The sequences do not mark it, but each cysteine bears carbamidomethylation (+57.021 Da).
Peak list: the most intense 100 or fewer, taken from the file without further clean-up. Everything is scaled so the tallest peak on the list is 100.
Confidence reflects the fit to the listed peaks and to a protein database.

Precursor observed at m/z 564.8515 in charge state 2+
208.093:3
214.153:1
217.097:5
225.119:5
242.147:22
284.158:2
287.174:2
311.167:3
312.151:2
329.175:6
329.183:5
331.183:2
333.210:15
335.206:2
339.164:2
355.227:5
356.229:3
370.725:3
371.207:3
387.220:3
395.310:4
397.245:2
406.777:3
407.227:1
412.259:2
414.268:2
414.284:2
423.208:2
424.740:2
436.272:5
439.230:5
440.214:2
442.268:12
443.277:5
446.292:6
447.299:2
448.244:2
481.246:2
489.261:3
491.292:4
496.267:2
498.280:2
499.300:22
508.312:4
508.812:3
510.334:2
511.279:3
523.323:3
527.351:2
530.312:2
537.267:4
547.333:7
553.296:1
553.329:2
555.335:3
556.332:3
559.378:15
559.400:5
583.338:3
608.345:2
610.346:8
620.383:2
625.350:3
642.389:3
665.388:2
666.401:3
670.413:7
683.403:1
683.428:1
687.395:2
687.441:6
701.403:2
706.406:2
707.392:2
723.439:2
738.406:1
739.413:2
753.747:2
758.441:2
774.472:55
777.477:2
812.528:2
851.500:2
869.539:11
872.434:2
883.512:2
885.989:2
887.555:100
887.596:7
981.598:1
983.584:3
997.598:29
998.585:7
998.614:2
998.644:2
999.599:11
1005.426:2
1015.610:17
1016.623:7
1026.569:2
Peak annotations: [(333.210, "y3 +SVK"), (446.292, "y4 +L"), (559.378, "y5 +L"), (687.441, "y6 +Q"), (774.472, "y7 +S"), (887.555, "y8 +L"), (1015.610, "y9 +Q"), (508.312, "y9^2"), (242.147, "b2 +IQ"), (355.227, "b3 +L"), (442.268, "b4 +S"), (683.403, "b6 +QL"), (883.512, "b8 +LS"), (670.413, "y6-17"), (869.539, "y8-18"), (997.598, "y9-18"), (998.585, "y9-17"), (499.300, "y9-18^2"), (225.119, "b2-17"), (553.296, "b5-17"), (665.388, "b6-18"), (214.153, "a2"), (414.268, "a4"), (556.332, "p-17^2"), (311.167, "int QLS-18"), (329.183, "int QLS"), (356.229, "b3 iso1"), (447.299, "y4 iso1"), (508.812, "y9^2 iso1")]
Assignment: IQLSQLLSVK
Confidence: confident
Competing matches: n/a
Chemical formula: C51H93N13O15 | Mass error: -2.6 ppm | Specificity: one end was not made by the enzyme | Order not fixed by the main ion series: V9-K10

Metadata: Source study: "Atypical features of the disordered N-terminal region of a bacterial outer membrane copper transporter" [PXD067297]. The material is from Caulobacter vibrioides NA1000. Recorded for this sample: strain: NA1000; medium: PYE. The protease used was trypsin. Measurements were performed with timsTOF Pro as the instrument.